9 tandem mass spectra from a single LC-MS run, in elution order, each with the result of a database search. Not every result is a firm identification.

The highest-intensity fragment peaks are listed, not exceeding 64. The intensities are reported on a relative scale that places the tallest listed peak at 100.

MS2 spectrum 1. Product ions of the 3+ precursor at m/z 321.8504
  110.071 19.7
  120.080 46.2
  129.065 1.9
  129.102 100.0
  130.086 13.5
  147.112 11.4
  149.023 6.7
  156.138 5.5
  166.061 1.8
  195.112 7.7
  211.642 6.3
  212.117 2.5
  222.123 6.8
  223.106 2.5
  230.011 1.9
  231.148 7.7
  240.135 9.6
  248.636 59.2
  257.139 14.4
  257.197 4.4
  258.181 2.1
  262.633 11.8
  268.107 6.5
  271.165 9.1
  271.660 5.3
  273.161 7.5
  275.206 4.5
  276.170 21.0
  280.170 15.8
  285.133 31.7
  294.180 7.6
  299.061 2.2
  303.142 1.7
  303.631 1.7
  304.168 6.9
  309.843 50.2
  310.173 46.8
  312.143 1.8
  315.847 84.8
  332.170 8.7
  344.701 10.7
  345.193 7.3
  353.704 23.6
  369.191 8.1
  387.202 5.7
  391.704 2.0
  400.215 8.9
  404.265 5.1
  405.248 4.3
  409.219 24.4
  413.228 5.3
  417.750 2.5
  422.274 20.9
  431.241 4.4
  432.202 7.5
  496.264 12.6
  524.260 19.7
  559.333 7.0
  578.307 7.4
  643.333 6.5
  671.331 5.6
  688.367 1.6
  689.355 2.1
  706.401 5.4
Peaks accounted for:
147.112  y1 +K
275.206  y2 +K
422.274  y3 +F
211.642  y3^2
559.333  y4 +H
280.170  y4^2
706.401  y5 +F
353.704  y5^2
417.750  y6^2 +K
409.219  b6^2
129.102  y1-18
130.086  y1-17
257.197  y2-18
258.181  y2-17
404.265  y3-18
405.248  y3-17
345.193  y5-17^2
240.135  b2-18
387.202  b3-18
524.260  b4-18
262.633  b4-18^2
671.331  b5-18
400.215  b6-18^2
315.847  precursor-18^3
257.139  internal FH-28
276.170  internal KF
285.133  internal FH
413.228  internal KFH
432.202  internal FHF
110.071  Imm-H
120.080  Imm-F
Interpretation: EKFHFKK - almost certain, 99%

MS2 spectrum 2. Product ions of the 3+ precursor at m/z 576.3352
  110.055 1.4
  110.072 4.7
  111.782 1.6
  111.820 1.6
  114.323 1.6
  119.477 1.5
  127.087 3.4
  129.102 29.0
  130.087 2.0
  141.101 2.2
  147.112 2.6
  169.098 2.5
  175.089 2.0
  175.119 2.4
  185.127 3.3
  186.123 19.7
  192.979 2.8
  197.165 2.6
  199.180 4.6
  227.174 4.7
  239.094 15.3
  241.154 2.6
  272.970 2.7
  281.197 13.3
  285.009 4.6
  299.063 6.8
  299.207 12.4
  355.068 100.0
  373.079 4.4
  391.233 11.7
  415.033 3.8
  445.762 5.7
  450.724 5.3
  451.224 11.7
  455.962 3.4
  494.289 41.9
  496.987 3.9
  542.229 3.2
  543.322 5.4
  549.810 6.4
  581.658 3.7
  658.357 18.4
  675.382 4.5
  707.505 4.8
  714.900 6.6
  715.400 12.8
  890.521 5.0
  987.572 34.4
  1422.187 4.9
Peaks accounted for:
147.112  y1 +K
658.357  y10^2
714.900  y11^2 +I
299.207  b3 +KAV
129.102  y1-18
130.087  y1-17
281.197  b3-18
141.101  b3-18^2
Interpretation: KAVISLQSYFRMRK - about even, 60%

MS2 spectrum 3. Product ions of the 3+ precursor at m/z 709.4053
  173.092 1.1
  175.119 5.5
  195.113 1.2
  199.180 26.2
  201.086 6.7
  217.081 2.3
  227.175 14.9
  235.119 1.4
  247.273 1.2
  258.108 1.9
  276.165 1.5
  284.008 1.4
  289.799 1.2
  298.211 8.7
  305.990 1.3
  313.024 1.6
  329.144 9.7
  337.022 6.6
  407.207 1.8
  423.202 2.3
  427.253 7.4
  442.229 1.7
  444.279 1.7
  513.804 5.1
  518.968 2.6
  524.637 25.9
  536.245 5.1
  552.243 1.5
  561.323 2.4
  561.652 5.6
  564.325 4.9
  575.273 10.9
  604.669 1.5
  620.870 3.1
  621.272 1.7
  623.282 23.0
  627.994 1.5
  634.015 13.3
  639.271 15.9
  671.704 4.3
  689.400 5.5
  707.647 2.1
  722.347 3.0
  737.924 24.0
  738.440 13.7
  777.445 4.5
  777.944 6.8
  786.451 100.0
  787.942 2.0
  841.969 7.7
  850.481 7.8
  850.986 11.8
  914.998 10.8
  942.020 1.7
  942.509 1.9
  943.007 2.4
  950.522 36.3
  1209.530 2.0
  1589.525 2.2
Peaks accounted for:
175.119  y1 +R
513.804  y9^2
564.325  y10^2 +T
620.870  y11^2 +L
689.400  y12^2 +H
737.924  y13^2 +P
786.451  y14^2 +P
850.481  y15^2 +Q
914.998  y16^2 +E
950.522  y17^2 +A
634.015  y17^3
227.175  b2 +LI
298.211  b3 +A
427.253  b4 +E
777.445  y14-18^2
777.944  y14-17^2
841.969  y15-17^2
199.180  a2
173.092  internal AE-28
195.113  internal PP
201.086  internal AE
235.119  internal PH
258.108  internal EQ
329.144  internal AEQ
442.229  internal IAEQ
850.986  y15^2 13C
Interpretation: LIAEQPPHLTPGIRELVSR - almost certain, 99%

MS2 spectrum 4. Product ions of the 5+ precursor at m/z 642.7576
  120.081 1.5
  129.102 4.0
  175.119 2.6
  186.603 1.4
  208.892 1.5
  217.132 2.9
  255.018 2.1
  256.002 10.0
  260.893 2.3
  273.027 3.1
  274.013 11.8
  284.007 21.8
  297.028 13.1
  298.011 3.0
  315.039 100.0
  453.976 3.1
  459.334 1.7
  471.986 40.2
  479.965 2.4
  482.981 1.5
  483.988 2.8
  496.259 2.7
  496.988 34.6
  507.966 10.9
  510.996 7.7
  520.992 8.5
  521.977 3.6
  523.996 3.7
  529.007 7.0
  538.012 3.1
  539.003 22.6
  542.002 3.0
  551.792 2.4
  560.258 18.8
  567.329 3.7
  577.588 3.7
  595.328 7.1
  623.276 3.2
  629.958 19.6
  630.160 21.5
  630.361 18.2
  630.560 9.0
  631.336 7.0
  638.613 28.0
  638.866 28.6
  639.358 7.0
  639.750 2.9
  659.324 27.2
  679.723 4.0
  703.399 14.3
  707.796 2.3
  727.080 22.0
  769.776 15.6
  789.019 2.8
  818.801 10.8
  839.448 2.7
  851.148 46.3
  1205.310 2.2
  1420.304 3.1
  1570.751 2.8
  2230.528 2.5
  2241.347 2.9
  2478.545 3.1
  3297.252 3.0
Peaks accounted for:
175.119  y1 +R
679.723  y17^3
703.399  y18^3 +A
727.080  y19^3 +A
769.776  y20^3 +K
818.801  y21^3 +F
560.258  b6
659.324  b7 +V
551.792  b11^2
851.148  b24^3
496.259  b6-64
595.328  b7-64
839.448  b9-64
631.336  a7
629.958  precursor-64^5
639.358  precursor-17^5
120.081  Imm-F
630.160  precursor-64^5 13C
630.361  precursor-64^5 13C2
630.560  precursor-64^5 13C3
Interpretation: RAM(ox)GGAVPFKAALTERLALIQPSREQVQR - highly likely, 90%

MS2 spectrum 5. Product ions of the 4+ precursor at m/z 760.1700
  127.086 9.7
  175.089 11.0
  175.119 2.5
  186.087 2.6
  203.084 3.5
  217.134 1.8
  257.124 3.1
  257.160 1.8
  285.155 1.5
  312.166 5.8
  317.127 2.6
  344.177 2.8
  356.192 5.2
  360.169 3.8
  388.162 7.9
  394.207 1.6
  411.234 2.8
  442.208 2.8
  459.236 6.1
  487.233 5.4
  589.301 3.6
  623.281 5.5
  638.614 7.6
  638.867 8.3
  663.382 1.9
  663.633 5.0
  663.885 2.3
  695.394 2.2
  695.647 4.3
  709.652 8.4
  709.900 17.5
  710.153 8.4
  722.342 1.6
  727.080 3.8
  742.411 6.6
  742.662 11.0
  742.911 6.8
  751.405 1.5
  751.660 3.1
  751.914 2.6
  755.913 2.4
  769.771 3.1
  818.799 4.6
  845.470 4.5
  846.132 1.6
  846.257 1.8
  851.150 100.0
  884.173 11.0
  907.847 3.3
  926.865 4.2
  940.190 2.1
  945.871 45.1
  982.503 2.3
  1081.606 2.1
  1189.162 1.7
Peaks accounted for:
175.119  y1 +R
727.080  y19^3
769.771  y20^3 +K
818.799  y21^3 +F
851.150  y22^3 +P
884.173  y23^3 +V
907.847  y24^3 +A
926.865  y25^3 +G
695.394  y25^4
945.871  y26^3 +G
709.652  y26^4
742.411  y27^4 +M
203.084  b2 +AM
317.127  b4 +GG
388.162  b5 +A
487.233  b6 +V
982.503  y8-17
1081.606  y19-17^2
175.089  a2
360.169  a5
459.236  a6
755.913  precursor-17^4
186.087  internal GGA
285.155  internal GGAV
344.177  internal LTE
356.192  internal QVQ
695.647  y25^4 13C
709.900  y26^4 13C
710.153  y26^4 13C2
742.662  y27^4 13C
742.911  y27^4 13C2
Interpretation: AMGGAVPFKAALTERLALIQPSREQVQR - highly likely, 90%

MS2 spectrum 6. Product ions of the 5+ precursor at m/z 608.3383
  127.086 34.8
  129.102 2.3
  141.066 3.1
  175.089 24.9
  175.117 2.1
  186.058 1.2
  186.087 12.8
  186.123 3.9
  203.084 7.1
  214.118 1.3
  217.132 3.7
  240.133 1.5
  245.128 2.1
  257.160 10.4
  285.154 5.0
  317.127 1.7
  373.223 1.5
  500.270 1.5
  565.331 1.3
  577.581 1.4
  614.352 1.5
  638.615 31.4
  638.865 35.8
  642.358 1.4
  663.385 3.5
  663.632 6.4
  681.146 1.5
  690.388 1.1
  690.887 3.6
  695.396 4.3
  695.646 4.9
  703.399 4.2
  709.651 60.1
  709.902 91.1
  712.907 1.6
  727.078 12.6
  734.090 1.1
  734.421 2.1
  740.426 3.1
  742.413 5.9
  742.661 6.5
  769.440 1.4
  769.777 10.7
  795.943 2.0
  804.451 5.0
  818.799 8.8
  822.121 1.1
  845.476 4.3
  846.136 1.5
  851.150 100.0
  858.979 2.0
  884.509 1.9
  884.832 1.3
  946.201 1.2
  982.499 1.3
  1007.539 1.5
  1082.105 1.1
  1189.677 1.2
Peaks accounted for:
175.117  y1 +R
500.270  y8^2
769.440  y13^2
565.331  y14^3 +R
703.399  y18^3
727.078  y19^3 +A
769.777  y20^3 +K
818.799  y21^3 +F
851.150  y22^3 +P
203.084  b2 +AM
317.127  b4 +GG
982.499  y8-17
175.089  a2
186.087  internal GGA
285.154  internal GGAV
373.223  internal PFK
Interpretation: AMGGAVPFKAALTERLALIQPSREQVQR - highly likely, 90%

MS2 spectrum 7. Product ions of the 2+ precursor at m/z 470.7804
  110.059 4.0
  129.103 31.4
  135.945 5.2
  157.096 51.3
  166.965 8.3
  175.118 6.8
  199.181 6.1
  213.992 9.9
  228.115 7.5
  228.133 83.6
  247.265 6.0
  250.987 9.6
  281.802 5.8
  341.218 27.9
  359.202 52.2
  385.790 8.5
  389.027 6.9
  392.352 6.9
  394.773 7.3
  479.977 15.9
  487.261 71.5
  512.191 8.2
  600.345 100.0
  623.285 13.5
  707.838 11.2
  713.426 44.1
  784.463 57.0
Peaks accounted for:
175.118  y1 +R
359.202  y3 +PS
487.261  y4 +Q
600.345  y5 +I
713.426  y6 +L
784.463  y7 +A
157.096  b1 +(carb)-L
228.133  b2 +A
341.218  b3 +L
129.103  a1
Interpretation: (carb)-LALIQPSR - almost certain, 99%

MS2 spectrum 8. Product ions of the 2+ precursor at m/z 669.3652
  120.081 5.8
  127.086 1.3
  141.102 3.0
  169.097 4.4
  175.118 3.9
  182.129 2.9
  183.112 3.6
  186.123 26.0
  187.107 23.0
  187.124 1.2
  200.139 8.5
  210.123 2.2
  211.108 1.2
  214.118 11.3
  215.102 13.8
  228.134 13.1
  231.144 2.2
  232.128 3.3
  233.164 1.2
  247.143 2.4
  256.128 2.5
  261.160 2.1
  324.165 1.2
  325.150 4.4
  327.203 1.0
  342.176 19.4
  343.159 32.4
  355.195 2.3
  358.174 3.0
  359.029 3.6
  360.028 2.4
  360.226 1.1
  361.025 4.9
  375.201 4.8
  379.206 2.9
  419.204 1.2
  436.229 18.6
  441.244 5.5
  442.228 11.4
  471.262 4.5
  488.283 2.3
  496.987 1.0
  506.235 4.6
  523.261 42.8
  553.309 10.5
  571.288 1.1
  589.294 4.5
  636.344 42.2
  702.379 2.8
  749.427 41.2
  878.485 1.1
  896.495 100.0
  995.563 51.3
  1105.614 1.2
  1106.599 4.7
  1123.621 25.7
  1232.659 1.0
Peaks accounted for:
175.118  y1 +R
379.206  y3 +GF
436.229  y4 +G
523.261  y5 +S
636.344  y6 +I
749.427  y7 +L
896.495  y8 +F
995.563  y9 +V
1123.621  y10 +Q
215.102  b2 +N(deam)V
343.159  b3 +Q
442.228  b4 +V
589.294  b5 +F
702.379  b6 +L
419.204  y4-17
506.235  y5-17
878.485  y8-18
1105.614  y10-18
1106.599  y10-17
553.309  y10-18^2
325.150  b3-18
571.288  b5-18
187.107  a2
200.139  internal VQ-28
228.134  internal VQ
233.164  internal FL-28
247.143  internal VF
261.160  internal FL
327.203  internal VQV
360.226  internal VFL
375.201  internal QVF
488.283  internal QVFL
120.081  Imm-F
Interpretation: N(deam)VQVFLISGGFR - highly likely, 90%

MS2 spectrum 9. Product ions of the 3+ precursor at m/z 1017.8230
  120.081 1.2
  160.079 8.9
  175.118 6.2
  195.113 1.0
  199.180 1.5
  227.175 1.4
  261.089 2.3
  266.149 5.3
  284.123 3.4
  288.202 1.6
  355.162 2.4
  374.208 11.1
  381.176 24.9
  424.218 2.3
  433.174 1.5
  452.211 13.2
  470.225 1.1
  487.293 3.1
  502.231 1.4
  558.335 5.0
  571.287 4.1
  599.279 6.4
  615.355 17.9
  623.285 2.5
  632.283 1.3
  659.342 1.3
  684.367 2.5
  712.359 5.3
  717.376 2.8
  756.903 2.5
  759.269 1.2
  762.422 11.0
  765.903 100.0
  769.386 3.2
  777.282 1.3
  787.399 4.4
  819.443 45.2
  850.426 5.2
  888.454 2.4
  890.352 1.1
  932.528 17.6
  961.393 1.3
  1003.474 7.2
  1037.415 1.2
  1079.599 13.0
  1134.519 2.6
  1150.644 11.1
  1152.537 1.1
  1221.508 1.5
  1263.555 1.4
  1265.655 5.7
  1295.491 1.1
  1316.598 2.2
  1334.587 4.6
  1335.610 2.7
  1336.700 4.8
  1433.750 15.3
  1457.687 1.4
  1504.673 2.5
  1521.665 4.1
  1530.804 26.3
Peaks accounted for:
175.118  y1 +R
288.202  y2 +I
558.335  y5 +GNV
615.355  y6 +G
762.422  y7 +F
819.443  y8 +G
932.528  y9 +I
1079.599  y10 +F
1150.644  y11 +A
1265.655  y12 +D
1336.700  y13 +A
1433.750  y14 +P
717.376  y14^2
1530.804  y15 +P
765.903  y15^2
756.903  y15-18^2
195.113  internal PP
261.089  internal ME
266.149  internal PPA
284.123  internal PAD
355.162  internal PADA
381.176  internal PPAD
452.211  internal PPADA
502.231  internal PADAF
599.279  internal PPADAF
120.081  Imm-F
Interpretation: (carb)-IIMIGDGATDMEAC(cam)PPADAFIGFGGNVIR - highly likely, 90%

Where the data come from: Material from Homo sapiens was analysed. Enzyme: trypsin. Fragmentation method: HCD.